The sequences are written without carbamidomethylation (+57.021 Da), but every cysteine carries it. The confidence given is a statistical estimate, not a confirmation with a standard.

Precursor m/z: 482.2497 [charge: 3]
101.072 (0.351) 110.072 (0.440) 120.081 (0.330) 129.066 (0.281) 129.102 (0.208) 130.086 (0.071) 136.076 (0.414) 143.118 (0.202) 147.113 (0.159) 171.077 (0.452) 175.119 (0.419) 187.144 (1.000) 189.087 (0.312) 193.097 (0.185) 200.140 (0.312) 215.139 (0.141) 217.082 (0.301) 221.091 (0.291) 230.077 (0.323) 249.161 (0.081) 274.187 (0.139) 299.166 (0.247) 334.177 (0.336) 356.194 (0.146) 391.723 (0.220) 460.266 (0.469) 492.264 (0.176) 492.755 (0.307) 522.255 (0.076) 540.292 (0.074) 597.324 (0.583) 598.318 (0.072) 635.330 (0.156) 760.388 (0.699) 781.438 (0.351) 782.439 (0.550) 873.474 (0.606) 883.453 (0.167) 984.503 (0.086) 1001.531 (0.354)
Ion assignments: 175.119 = y1+ +R; 274.187 = y2+ +V; 460.266 = y3+ +W; 597.324 = y4+ +H; 299.166 = y4++; 760.388 = y5+ +Y; 873.474 = y6+ +L; 1001.531 = y7+ +Q; 217.082 = b2+ +TD; 984.503 = y7-NH3+; 492.755 = y7-NH3++; 189.087 = a2+; 230.077 = int DN; 356.194 = int NLQ; 101.072 = Imm-Q; 110.072 = Imm-H; 136.076 = Imm-Y
Proposed peptides:
* TDNLQLYHWVR	99%
Modifications: none | Molecular formula: C66H97N19O18 | Mass error: +0.9 ppm | Intensity explained: 51% | Backbone bonds with an ion: 8 of 10 | Precursor neutral mass: 1443.727 Da | Stretches of unproven order: T1-D2, N3-L4

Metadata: Digestion enzyme: trypsin. The experiment used Q Exactive as its mass spectrometer.